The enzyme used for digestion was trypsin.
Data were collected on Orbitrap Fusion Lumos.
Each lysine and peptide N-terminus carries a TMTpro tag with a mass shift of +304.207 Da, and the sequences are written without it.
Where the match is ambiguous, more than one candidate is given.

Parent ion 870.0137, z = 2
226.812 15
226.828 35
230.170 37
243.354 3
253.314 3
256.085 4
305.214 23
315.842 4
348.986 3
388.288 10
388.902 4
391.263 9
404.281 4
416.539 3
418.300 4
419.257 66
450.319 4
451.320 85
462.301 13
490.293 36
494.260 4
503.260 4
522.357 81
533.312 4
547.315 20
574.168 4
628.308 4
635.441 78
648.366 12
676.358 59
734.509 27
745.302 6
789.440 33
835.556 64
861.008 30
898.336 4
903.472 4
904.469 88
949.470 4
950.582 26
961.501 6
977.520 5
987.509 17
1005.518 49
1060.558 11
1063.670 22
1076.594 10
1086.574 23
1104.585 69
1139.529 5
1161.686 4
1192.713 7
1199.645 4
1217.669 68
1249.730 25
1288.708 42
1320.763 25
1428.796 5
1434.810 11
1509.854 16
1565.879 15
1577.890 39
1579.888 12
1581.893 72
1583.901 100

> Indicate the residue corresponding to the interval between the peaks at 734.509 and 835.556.
The observed gap, 101.047, agrees with the residue mass of threonine (T), 101.048.

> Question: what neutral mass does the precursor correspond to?
The m/z less the proton mass (1.00728), all multiplied by 2, is 1738.013 Da.

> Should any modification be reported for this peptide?
Modifications to report: none.

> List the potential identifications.
NAGELDTVLAK [near certain, 99%]

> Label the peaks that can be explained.
y1 at 451.320 | y2 at 522.357 | y3 at 635.441 | y4 at 734.509 | y5 at 835.556 | y6 at 950.582 | y7 at 1063.670 | y8 at 1192.713 | y9 at 1249.730 | y10 at 1320.763 | b1 at 419.257 | b2 at 490.293 | b3 at 547.315 | b4 at 676.358 | b5 at 789.440 | b6 at 904.469 | b7 at 1005.518 | b8 at 1104.585 | b9 at 1217.669 | b10 at 1288.708 | b7-18 at 987.509 | b8-18 at 1086.574 | a1 at 391.263 | a2 at 462.301 | a4 at 648.366 | a7 at 977.520 | a8 at 1076.594 | precursor-18(2+) at 861.008 | whole tag at 305.214

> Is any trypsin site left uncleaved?
There are none.

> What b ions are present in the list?
b1, b2, b3, b4, b5, b6, b7, b8, b9 and b10.